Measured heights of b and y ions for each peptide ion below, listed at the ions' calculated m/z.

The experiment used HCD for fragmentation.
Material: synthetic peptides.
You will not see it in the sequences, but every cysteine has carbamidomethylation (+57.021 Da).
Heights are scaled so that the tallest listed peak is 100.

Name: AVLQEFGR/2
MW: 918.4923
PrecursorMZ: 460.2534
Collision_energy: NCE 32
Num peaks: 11
171.113 42 b2
175.119 6 y1
232.140 8 y2
284.197 5 b3
318.659 4 y5^2+
375.201 6 y6^2+
379.209 28 y3
508.251 62 y4
636.310 71 y5
749.394 100 y6
848.462 3 y7

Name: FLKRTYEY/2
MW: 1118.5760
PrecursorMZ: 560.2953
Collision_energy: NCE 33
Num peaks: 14
182.081 37 y1
261.160 12 b2
311.124 3 y2
405.237 7 b6^2+
430.219 14 y6^2+
469.758 25 b7^2+
486.761 24 y7^2+
545.356 7 b4
646.404 7 b5
731.336 22 y5
809.467 18 b6
859.431 100 y6
938.509 27 b7
972.515 25 y7

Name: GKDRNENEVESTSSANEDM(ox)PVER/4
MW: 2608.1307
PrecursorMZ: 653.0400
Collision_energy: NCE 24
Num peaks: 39
175.119 7 y1
250.645 28 y4^2+
304.162 11 y2
324.163 10 y5^2+
381.676 8 y6^2+
403.230 4 y3
407.694 2 b7^2+
446.197 4 y7^2+
472.215 5 b8^2+
500.283 100 y4
503.219 14 y8^2+
521.749 17 b9^2+
538.737 2 y9^2+
573.591 2 b16^3+
582.253 3 y10^2+
586.271 20 b10^2+
616.605 13 b17^3+
629.787 9 b11^2+
647.318 25 y5
654.947 6 b18^3+
680.310 15 b12^2+
703.959 6 b19^3+
723.826 15 b13^2+
736.310 1 b20^3+
762.345 43 y6
767.342 23 b14^2+
802.861 50 b15^2+
851.377 5 y22^3+
859.882 32 b16^2+
891.388 16 y7
924.404 13 b17^2+
943.423 3 b8
981.917 18 b18^2+
1005.431 17 y8
1042.491 3 b9
1055.435 11 b19^2+
1076.468 2 y9
1171.534 3 b10
1258.566 2 b11